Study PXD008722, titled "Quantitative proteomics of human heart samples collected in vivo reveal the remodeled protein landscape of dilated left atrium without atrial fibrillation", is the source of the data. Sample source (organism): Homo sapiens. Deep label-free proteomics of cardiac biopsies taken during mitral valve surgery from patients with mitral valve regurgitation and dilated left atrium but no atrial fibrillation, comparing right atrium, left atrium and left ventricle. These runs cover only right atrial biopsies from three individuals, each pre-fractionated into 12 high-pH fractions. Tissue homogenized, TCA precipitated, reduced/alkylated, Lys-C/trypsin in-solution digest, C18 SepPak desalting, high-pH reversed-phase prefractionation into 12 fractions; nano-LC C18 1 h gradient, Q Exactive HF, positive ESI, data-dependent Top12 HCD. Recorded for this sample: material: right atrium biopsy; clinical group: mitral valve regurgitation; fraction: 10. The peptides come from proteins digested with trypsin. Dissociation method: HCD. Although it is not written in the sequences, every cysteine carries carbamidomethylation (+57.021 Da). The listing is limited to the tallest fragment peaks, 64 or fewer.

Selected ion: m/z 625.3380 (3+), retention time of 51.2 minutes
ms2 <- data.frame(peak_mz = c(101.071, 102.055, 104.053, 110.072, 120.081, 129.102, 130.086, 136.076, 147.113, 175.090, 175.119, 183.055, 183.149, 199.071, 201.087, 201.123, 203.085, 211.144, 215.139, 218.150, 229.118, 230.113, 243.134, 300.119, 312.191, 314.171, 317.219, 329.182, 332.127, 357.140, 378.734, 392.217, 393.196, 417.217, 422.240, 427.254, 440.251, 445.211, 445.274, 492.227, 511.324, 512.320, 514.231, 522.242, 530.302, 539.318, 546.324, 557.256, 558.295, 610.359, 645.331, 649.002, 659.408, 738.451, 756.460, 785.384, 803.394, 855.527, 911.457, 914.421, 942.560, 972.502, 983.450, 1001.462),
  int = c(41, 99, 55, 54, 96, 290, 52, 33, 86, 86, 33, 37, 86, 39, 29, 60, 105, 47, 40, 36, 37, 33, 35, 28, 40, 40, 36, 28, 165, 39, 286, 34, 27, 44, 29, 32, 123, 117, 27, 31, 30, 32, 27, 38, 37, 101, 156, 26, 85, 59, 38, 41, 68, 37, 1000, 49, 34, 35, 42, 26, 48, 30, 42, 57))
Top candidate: MAEILSGTESVPLTQVAK - 0.99
Modified residues: none
Molecular formula: C81H140N20O28S
Cleavages seen: 15 of 17
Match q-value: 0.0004
Protein match: Titin (TTN, Q8WZ42)
Residues: 32842-32859
Order taken from the database: M1-A2, G7-T8
What each peak is: 101.071 -> imm. Q | 102.055 -> imm. E | 104.053 -> imm. M | 129.102 -> y1-H2O | 130.086 -> y1-NH3 | 147.113 -> y1 | 175.090 -> a2 | 183.149 -> internal PL-CO | 201.087 -> internal AE | 201.123 -> y2-NH3 | 203.085 -> b2 | 211.144 -> internal PL | 215.139 -> internal LT | 218.150 -> y2 | 230.113 -> internal TQ | 243.134 -> internal EI | 312.191 -> internal PLT | 314.171 -> internal AEI | 317.219 -> y3 | 329.182 -> internal TQV | 332.127 -> b3 | 378.734 -> y7(2+) | 417.217 -> a4 | 427.254 -> internal AEIL | 440.251 -> internal PLTQ | 445.211 -> b4 | 445.274 -> y4 | 530.302 -> a5 | 539.318 -> internal PLTQV | 546.324 -> y5 | 558.295 -> b5 | 610.359 -> internal PLTQVA | 645.331 -> b6 | 659.408 -> y6 | 738.451 -> y7-H2O | 756.460 -> y7 | 785.384 -> b8-H2O | 803.394 -> b8 | 855.527 -> y8 | 914.421 -> b9-H2O | 942.560 -> y9 | 1001.462 -> b10-H2O